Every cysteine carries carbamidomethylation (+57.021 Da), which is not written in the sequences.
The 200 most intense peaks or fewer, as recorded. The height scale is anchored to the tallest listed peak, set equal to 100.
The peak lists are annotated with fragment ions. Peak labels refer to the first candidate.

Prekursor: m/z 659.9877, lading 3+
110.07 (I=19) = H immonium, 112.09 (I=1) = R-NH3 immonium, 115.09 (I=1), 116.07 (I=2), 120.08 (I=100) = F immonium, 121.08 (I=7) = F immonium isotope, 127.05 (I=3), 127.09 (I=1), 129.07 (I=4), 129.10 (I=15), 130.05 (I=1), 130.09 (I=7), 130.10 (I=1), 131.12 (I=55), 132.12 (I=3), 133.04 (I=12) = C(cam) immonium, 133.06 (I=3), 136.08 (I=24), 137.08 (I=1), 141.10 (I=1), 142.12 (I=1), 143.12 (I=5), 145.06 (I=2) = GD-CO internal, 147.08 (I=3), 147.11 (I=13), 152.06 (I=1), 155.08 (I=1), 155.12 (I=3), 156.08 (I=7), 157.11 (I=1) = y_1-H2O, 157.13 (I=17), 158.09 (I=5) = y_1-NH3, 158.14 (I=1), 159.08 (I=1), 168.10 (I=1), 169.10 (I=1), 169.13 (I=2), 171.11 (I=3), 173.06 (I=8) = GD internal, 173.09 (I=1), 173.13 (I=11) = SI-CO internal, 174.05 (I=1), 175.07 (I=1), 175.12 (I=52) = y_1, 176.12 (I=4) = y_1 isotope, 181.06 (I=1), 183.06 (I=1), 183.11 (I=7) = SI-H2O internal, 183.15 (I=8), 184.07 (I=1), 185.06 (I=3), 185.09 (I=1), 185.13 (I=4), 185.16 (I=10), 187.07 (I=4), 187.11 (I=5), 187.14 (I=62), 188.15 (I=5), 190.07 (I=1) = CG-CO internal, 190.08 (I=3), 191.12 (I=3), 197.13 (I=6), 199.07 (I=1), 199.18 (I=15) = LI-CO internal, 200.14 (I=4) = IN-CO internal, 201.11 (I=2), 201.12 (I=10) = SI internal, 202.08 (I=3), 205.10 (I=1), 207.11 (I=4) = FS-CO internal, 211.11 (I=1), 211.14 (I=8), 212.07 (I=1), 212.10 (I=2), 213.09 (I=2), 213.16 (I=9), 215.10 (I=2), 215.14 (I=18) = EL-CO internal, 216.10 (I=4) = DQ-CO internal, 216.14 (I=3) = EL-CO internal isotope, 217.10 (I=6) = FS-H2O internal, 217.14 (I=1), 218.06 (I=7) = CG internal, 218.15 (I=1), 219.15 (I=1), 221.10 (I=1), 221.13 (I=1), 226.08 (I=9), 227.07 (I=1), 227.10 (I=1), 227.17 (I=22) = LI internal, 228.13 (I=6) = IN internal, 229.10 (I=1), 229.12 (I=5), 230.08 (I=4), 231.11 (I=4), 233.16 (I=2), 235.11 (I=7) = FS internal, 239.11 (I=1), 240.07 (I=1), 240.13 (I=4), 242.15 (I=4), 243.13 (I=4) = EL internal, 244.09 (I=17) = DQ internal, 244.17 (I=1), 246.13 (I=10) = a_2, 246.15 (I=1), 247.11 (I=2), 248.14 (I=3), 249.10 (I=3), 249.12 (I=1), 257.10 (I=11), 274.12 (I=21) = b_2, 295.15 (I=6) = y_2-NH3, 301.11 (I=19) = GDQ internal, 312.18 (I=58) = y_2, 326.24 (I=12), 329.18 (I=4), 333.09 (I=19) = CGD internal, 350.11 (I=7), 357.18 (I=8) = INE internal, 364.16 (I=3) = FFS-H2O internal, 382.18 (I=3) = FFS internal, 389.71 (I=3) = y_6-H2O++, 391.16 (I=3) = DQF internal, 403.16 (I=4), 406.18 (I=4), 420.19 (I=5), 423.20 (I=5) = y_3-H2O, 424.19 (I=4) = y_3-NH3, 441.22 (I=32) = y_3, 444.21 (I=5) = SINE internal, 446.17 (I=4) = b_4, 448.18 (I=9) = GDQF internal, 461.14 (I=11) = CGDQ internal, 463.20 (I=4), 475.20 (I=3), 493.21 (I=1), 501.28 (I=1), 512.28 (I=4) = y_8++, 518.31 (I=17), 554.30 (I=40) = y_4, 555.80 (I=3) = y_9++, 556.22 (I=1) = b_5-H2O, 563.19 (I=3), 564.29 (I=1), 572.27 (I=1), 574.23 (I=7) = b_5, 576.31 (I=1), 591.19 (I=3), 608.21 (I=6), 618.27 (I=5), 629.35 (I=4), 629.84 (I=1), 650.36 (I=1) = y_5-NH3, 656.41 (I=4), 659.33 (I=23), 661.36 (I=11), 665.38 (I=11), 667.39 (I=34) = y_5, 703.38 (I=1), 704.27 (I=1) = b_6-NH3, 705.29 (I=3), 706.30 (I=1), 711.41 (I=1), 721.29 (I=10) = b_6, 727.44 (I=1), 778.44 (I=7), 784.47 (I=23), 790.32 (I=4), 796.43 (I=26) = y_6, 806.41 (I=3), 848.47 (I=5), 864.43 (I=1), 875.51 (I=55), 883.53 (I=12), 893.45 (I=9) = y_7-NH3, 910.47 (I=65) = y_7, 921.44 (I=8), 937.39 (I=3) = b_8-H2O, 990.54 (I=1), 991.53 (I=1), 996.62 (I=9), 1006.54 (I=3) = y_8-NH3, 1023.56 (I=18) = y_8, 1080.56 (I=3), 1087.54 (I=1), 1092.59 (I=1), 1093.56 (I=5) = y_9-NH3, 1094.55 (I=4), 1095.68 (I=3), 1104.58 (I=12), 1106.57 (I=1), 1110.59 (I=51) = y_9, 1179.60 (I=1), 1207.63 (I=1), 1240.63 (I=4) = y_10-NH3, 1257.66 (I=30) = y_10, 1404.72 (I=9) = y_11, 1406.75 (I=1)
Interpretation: LCGDQFFSINELIEHR
Match probability: 0.99
Alternatives: n/a
Chemical formula: C87H132N24O27S; Precursor error: -0.1 ppm; Intensity explained: 56%; Organism: Spodoptera frugiperda; Observed mass: 1976.941 Da; Order not fixed by the main ion series: L1-C2, G3-D4

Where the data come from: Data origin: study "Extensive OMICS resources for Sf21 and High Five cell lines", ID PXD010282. The study covers Spodoptera frugiperda and Trichoplusia ni. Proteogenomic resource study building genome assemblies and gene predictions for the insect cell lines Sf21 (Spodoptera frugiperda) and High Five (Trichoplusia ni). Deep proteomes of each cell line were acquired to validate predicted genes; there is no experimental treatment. Experimental condition: strain: Sf21; material: cells; extract: tryptic peptides, high pH reversed-phase prefractionated; method: MaxQuant Andromeda peak list, HCD FTMS. Peptides were generated by digestion with trypsin. Fragment m/z values are singly charged equivalents where a charge could be assigned, and as recorded otherwise.